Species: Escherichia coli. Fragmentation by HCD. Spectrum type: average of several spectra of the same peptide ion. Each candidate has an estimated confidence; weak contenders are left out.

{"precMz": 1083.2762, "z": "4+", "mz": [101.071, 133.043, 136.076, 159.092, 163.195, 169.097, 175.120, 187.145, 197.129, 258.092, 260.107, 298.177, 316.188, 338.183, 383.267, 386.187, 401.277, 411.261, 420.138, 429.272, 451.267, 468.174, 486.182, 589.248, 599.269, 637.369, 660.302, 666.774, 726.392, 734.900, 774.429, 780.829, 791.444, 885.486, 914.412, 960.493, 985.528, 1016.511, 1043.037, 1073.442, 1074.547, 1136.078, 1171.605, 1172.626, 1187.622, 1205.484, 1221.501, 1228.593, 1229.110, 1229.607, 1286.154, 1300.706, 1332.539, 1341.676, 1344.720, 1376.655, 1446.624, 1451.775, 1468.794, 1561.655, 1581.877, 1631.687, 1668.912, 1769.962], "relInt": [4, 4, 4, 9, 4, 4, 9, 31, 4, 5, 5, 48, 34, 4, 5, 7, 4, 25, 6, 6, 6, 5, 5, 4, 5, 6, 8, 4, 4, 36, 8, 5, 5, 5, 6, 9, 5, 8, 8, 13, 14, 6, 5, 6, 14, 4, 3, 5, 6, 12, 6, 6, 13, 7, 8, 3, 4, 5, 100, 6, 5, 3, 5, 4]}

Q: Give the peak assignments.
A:
101.071	immonium Q
133.043	immonium C(cam)
136.076	immonium Y
159.092	immonium W
169.097	int(PA)
175.120	y1
187.145	a2
197.129	b2-H2O
258.092	int(PC(cam))
260.107	int(MQ)
298.177	b3-H2O
316.188	b3
338.183	y2
386.187	int(PC(cam)K)
401.277	a4
411.261	b4-H2O
420.138	int(C(cam)MQ)
429.272	b4
451.267	y3
637.369	y5
726.392	y13-NH3²⁺
734.900	y13²⁺
774.429	y6
791.444	y14²⁺
885.486	y16²⁺
960.493	y8
985.528	y18²⁺
1016.511	b9
1043.037	y19²⁺
1136.078	y20²⁺
1171.605	y21²⁺
1187.622	y10
1228.593	b11
1229.110	y22²⁺
1229.607	y22²⁺+i
1300.706	y11
1341.676	b12
1451.775	y13-NH3
1468.794	y13
1581.877	y14
1668.912	y15
1769.962	y16

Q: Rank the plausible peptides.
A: TLTIPC(cam)KSDPDLC(cam)MQLDAWDAETSIPALLNGEHSVLYR, 99%